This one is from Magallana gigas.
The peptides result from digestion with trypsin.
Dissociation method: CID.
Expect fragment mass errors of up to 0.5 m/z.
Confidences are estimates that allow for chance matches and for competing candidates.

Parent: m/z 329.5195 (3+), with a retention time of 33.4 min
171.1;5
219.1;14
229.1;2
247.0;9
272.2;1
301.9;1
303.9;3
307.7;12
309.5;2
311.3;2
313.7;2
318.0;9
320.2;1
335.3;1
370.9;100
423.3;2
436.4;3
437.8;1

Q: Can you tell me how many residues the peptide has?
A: Residue count: 9.

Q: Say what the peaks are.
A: a2 = 219.1 | b2 = 247.0 | b3 = 318.0 | y7++ = 370.9 | y8++ = 436.4

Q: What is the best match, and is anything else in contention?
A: DMAGVLKPR
Confidence: almost certain

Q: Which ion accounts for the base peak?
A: m/z 370.9 is assigned as y7++, that is, the last 7 residues (AGVLKPR), charge 2+.

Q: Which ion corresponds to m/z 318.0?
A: The ion at m/z 318.0 is b3, corresponding to the first 3 residues (DMA), charge 1+.